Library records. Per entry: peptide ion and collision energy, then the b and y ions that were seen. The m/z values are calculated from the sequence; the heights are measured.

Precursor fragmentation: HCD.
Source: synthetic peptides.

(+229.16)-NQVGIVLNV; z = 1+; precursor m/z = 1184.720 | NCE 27
344.213 7 b1
444.282 3 y4
472.272 22 b2
571.340 52 b3
614.387 3 y6
628.362 24 b4
713.456 16 y7
741.446 82 b5
840.514 100 b6
841.514 2 y8
953.598 67 b7
1067.641 37 b8

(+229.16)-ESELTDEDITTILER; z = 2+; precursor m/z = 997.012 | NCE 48
175.119 100 y1
304.162 12 y2
359.213 69 b1
417.246 13 y3
446.245 40 b2
530.330 10 y4
575.287 92 b3
631.377 10 y5
688.371 39 b4
732.425 5 y6
789.419 11 b5
845.509 30 y7
904.446 39 b6
1033.489 7 b7
1089.579 10 y9
1148.516 53 b8
1261.600 5 b9

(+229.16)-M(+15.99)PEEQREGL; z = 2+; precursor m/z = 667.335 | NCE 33
132.102 5 y1
189.123 11 y2
318.166 3 y3
377.206 88 b1
474.267 5 y4
479.235 4 y8 2+
508.755 17 b6 2+
573.277 13 b7 2+
601.787 6 b8 2+
602.326 73 y5
731.368 20 y6
732.344 43 b4
860.402 9 b5
957.464 100 y8

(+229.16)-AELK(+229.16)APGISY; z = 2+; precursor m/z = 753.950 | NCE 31
182.081 3 y1
269.113 7 y2
301.207 13 b1
382.197 1 y3
430.250 26 b2
486.318 63 b5 2+
534.845 8 b6 2+
536.271 29 y5
543.334 13 b3
563.355 71 b7 2+
607.309 7 y6
619.897 100 b8 2+
663.413 62 b9 2+
900.592 20 b4
964.567 10 y7
971.629 27 b5
1077.651 9 y8
1125.703 2 b7
1206.693 8 y9
1238.787 3 b8

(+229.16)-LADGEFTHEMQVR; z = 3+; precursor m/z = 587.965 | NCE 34
175.119 22 y1
274.187 6 y2
343.254 8 b1
400.198 84 y6 2+
402.246 12 y3
414.291 10 b2
450.721 27 y7 2+
524.256 14 y8 2+
529.318 41 b3
533.286 61 y4
550.782 16 b8 2+
586.340 27 b4
615.304 29 b9 2+
617.288 18 y10 2+
662.329 100 y5
674.801 2 y11 2+
680.824 8 b10 2+
710.320 6 y12 2+
715.382 94 b5
744.853 8 b11 2+
794.387 2 b12 2+
799.388 57 y6
862.451 37 b6
900.436 24 y7
963.498 29 b7
1047.504 6 y8

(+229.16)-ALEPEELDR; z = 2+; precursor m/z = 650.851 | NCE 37
175.119 100 y1
290.146 5 y2
301.207 43 b1
403.230 22 y3
414.291 32 b2
532.273 20 y4
543.334 88 b3
640.387 4 b4
661.315 2 y5
758.368 55 y6
769.429 24 b5
887.411 7 y7
898.472 25 b6
1000.495 14 y8
1011.556 4 b7
1126.583 17 b8

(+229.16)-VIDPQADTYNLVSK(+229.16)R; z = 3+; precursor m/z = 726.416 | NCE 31
175.119 7 y1
329.239 16 b1
359.742 1 y4 2+
416.284 1 y5 2+
442.323 7 b2
473.306 1 y6 2+
554.837 2 y7 2+
557.350 68 b3
605.361 40 y8 2+
619.409 3 y3
654.402 1 b4
662.875 2 y9 2+
698.393 2 y10 2+
718.477 3 y4
782.461 3 b5
810.949 100 y12 2+
831.561 2 y5
853.498 2 b6
868.462 7 y13 2+
925.004 12 y14 2+
945.604 3 y6
968.525 13 b7
1002.064 5 b14 2+
1069.573 2 b8
1108.668 2 y7
1209.715 2 y8
1324.742 1 y9
1346.679 1 b10
1395.779 2 y10
1620.891 1 y12

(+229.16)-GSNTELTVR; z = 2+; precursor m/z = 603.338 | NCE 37
175.119 100 y1
274.187 7 y2
287.192 8 b1
374.224 6 b2
375.235 6 y3
488.267 5 b3
488.319 27 y4
589.314 22 b4
617.362 4 y5
718.357 84 b5
831.441 43 b6
832.452 15 y7
932.489 43 b7
1031.557 21 b8

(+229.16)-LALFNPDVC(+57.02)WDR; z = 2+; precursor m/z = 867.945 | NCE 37
175.119 82 y1
290.146 5 y2
343.254 74 b1
414.291 93 b2
474.206 2 y7 2+
476.225 9 y3
527.375 70 b3
636.256 11 y4
674.444 42 b4
735.324 100 y5
788.487 54 b5
850.351 4 y6
885.540 4 b6
947.404 29 y7
1000.567 36 b7
1061.447 15 y8
1099.635 7 b8
1208.515 22 y9
1259.666 3 b9
1321.599 15 y10
1392.636 25 y11
1560.772 6 b11

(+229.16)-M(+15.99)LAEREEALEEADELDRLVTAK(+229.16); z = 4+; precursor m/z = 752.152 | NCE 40
274.684 1 y3 2+
376.276 56 y1
423.739 2 b5 2+
447.313 44 y2
458.811 100 y6 2+
488.260 1 b6 2+
490.290 7 b2
516.324 8 y7 2+
548.361 93 y3
552.781 5 b7 2+
561.327 7 b3
572.866 34 y8 2+
588.300 3 b8 2+
637.388 94 y9 2+
644.842 4 b9 2+
647.429 55 y4
690.369 4 b4
694.901 9 y10 2+
709.363 9 b10 2+
730.420 31 y11 2+
760.513 45 y5
772.746 12 y18 3+
773.885 7 b11 2+
794.941 28 y12 2+
809.403 4 b12 2+
815.760 5 y19 3+
839.440 23 y20 3+
859.462 35 y13 2+
866.917 11 b13 2+
877.134 17 y21 3+
916.004 22 y14 2+
931.438 7 b14 2+
951.523 29 y15 2+
1016.044 9 y16 2+
1045.494 2 b16 2+
1080.565 12 y17 2+
1180.086 3 b18 2+
1280.144 3 b20 2+
1315.198 15 y21 2+
1315.663 19 b21 2+